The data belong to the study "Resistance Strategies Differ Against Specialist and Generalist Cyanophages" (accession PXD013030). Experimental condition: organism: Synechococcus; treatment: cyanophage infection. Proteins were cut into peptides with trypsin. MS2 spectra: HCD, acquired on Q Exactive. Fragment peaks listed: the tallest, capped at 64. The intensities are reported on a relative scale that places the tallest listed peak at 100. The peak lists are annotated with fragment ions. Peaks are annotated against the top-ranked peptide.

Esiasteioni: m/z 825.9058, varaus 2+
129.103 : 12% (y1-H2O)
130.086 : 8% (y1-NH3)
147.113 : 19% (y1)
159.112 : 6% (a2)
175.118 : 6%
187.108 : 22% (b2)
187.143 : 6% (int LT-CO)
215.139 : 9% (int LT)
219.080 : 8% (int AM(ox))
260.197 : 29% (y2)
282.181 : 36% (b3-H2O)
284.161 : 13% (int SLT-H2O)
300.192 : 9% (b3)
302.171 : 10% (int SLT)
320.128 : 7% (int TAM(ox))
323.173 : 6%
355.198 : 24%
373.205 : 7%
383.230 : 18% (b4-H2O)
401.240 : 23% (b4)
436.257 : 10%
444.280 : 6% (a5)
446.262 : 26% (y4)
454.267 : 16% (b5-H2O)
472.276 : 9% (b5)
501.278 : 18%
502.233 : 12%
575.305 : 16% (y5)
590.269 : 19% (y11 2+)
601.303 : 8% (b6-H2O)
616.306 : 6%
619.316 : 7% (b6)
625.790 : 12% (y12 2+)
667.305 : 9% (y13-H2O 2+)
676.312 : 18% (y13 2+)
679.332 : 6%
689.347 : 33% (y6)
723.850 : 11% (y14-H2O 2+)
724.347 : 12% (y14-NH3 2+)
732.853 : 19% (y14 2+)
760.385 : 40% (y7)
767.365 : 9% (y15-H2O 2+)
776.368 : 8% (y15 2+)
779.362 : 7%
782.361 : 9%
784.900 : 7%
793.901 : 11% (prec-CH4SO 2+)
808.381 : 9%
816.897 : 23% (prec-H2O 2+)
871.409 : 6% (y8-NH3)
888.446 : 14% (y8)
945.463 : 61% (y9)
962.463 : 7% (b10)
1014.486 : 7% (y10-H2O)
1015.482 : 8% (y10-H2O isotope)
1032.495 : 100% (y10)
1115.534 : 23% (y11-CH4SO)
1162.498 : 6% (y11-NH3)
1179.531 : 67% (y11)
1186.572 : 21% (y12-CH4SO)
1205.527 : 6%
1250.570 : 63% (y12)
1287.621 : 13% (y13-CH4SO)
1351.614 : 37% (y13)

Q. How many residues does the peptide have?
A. It contains 16 residues.

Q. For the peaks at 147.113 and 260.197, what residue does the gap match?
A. A difference of 113.084 is observed; it matches leucine or isoleucine (L/I), residue mass 113.084.

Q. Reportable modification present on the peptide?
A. Yes. Modification list: oxidation on M6.

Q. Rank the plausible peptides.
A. VSLTAM(ox)SGQANEGELK (0.99)

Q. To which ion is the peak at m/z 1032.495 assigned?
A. The peak at m/z 1032.495 is the ion y10, which here means the last 10 residues (SGQANEGELK), charge 1+.

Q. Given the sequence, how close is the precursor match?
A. The m/z should be 825.9038 in theory, so the error is +2.4 ppm.

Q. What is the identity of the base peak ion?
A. m/z 1032.495 corresponds to y10, i.e. the last 10 residues (SGQANEGELK), charge 1+.

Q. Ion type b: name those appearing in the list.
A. b2, b3, b4, b5, b6 and b10.